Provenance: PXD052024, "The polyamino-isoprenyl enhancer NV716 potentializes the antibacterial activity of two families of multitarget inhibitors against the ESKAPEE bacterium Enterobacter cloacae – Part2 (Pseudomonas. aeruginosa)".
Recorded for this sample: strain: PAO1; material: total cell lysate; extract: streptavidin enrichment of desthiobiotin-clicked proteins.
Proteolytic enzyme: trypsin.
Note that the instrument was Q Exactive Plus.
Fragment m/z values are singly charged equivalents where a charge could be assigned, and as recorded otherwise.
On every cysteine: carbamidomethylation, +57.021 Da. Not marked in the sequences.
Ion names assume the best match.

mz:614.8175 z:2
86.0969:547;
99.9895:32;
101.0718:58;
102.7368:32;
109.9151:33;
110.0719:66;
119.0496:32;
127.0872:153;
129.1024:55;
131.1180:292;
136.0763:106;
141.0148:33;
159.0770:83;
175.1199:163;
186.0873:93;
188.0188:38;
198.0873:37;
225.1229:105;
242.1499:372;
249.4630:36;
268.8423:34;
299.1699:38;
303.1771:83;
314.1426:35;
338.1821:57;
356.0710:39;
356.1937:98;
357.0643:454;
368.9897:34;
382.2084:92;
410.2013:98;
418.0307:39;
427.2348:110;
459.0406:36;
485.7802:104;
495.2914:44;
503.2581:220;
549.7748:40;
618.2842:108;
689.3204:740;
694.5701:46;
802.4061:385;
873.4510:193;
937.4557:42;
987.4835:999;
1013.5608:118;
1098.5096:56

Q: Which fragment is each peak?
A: 175.1199 [y1 +R], 303.1771 [y2 +Q], 503.2581 [y4 +AE], 618.2842 [y5 +D], 689.3204 [y6 +A], 802.4061 [y7 +I], 873.4510 [y8 +A], 987.4835 [y9 +N], 242.1499 [b2 +LQ], 356.1937 [b3 +N], 427.2348 [b4 +A], 1098.5096 [y10-NH3], 225.1229 [b2-NH3], 338.1821 [b3-H2O], 410.2013 [b4-NH3], 186.0873 [internal NA], 299.1699 [internal NAI], 86.0969 [immonium L/I], 101.0718 [immonium Q]

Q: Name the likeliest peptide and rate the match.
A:
1. LQNAIADAEQR | confident

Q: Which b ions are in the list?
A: b2, b3 and b4.

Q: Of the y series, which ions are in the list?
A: y1, y2, y4, y5, y6, y7, y8 and y9.